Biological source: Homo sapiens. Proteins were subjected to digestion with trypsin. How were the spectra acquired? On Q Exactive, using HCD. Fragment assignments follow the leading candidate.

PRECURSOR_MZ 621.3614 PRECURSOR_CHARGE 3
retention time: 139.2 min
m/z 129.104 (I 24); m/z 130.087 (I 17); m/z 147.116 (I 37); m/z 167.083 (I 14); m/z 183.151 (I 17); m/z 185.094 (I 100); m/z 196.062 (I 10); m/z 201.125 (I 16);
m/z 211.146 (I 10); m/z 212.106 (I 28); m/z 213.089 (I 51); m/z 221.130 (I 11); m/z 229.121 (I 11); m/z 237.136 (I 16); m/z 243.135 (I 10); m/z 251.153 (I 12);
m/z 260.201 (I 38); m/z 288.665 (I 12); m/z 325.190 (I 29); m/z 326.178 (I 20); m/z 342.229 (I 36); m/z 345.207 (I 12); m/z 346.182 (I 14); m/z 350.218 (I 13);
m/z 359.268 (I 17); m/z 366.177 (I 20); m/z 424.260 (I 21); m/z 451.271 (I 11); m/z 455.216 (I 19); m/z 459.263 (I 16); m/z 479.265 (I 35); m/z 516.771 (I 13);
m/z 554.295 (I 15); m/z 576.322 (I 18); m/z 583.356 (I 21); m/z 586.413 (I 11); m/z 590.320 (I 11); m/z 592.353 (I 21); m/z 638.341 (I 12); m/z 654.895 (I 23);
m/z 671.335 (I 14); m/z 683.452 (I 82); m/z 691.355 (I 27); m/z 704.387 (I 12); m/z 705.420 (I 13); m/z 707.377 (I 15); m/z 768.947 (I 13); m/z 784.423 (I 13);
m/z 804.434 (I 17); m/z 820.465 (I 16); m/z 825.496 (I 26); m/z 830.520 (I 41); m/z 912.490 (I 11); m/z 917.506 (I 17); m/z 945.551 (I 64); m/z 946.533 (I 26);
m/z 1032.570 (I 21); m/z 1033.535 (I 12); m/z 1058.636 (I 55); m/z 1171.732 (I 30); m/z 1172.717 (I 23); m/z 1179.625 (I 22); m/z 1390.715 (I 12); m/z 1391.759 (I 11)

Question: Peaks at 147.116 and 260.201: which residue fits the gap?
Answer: A residue mass of 113.084, that of leucine or isoleucine (L/I), matches the observed gap of 113.085.

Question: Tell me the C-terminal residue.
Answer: That is lysine (K).

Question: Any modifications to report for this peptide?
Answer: No modifications to list.

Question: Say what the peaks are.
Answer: 147.116 [y1] | 260.201 [y2] | 359.268 [y3] | 683.452 [y6] | 342.229 [y6^2+] | 830.520 [y7] | 945.551 [y8] | 1058.636 [y9] | 1171.732 [y10] | 654.895 [y11^2+] | 768.947 [y13^2+] | 825.496 [y14^2+] | 213.089 [b2] | 326.178 [b3] | 455.216 [b4] | 554.295 [b5] | 691.355 [b6] | 346.182 [b6^2+] | 804.434 [b7] | 917.506 [b8] | 459.263 [b8^2+] | 516.771 [b9^2+] | 1179.625 [b10] | 590.320 [b10^2+] | 1390.715 [b12] | 129.104 [y1-H2O] | 130.087 [y1-NH3] | 185.094 [a2] | 183.151 [internal-PL-CO] | 201.125 [internal-EV-CO] | 211.146 [internal-PL] | 212.106 [internal-PN] | 229.121 [internal-EV] | 237.136 [internal-VH] | 243.135 [internal-LE] | 251.153 [internal-HL] | 325.190 [internal-PNI] | 424.260 [internal-PNIV] | 479.265 [internal-LEVH] | 576.322 [internal-PLEVH]

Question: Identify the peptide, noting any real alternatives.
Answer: DPLEVHLLDFPNIVIK - very strong, 98%

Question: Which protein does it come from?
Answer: Pre-mRNA-processing-splicing factor 8 (PRPF8, Q6P2Q9), residues 1870 to 1885.

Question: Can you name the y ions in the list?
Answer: y1, y2, y3, y6, y7, y8, y9, y10, y11, y13 and y14.